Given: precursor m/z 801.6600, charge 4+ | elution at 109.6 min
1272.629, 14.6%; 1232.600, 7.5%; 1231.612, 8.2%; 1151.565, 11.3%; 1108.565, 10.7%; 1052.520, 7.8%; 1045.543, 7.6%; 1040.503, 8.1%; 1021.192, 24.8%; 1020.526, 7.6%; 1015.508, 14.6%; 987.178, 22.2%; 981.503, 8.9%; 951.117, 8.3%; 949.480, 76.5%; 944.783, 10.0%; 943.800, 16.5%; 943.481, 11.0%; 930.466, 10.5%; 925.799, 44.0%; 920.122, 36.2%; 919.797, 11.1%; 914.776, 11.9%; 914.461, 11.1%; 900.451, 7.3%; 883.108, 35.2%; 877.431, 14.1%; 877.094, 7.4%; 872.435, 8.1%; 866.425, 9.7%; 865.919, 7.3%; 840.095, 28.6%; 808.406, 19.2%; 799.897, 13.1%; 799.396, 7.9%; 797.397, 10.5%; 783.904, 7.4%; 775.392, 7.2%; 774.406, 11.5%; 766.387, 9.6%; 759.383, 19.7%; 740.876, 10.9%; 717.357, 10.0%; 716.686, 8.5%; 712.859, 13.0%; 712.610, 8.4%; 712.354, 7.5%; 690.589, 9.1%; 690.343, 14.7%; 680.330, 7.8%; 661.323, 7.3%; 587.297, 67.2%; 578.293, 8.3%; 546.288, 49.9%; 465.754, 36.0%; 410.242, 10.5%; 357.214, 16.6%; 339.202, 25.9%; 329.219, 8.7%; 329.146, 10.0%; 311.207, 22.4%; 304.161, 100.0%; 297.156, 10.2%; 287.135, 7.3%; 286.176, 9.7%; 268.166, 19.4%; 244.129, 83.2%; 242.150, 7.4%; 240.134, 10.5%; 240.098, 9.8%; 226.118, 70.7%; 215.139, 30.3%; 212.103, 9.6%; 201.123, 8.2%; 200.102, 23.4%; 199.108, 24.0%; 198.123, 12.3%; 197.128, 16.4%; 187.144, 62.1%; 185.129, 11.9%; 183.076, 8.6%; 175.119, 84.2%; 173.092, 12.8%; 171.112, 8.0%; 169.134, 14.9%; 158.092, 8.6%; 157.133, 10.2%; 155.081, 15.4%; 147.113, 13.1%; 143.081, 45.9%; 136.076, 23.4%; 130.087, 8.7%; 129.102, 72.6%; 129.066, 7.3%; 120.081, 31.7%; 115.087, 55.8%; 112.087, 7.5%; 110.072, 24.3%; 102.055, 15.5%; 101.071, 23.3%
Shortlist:
1) AATLAQELEKFNRDQKADQDRLDLEER at M+1 - 90%
Modifications: none; Elemental formula: C134H220N42O49; Monoisotopic mass: 3201.6014 Da; Matched intensity: 64%; Backbone bonds with an ion: 17 of 26; Residues the ladder does not order: L8-E9, F11-R13, Q15-K16, A17-D18, Q19-D20, L22-D23, L24-E25
Ions assigned:
101.071 → Q immonium
102.055 → E immonium
112.087 → R-NH3 immonium
115.087 → a2
120.081 → F immonium
143.081 → b2
155.081 → AT-H2O internal
157.133 → LA-CO internal
158.092 → y1-NH3
173.092 → AT internal
175.119 → y1
185.129 → LA internal
187.144 → TL-CO internal
197.128 → TL-H2O internal
200.102 → AQ internal
215.139 → TL internal
226.118 → b3-H2O
244.129 → b3
268.166 → ATL-H2O internal
286.176 → ATL internal
287.135 → y2-NH3
304.161 → y2
329.146 → AQE internal
329.219 → a4
339.202 → b4-H2O
357.214 → b4
410.242 → b5-H2O
465.754 → y7^2
546.288 → y4
578.293 → y9-H2O^2
587.297 → y9^2
680.330 → y11^2
716.686 → y17^3
759.383 → y18^3
774.406 → y6
799.396 → y13-H2O^2
799.897 → y13-NH3^2
808.406 → y13^2
840.095 → y20^3
865.919 → y14^2
866.425 → y14^2 iso1
883.108 → y21^3
925.799 → y22^3
949.480 → y23^3

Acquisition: Source organism: Homo sapiens. Sample conditions: material: peripheral blood mononuclear cells; treatment: inflammatory stimulation; extract: nuclear proteins; method: Q Exactive LC-MS/MS. Proteins were cut into peptides with trypsin. Fragmented using HCD.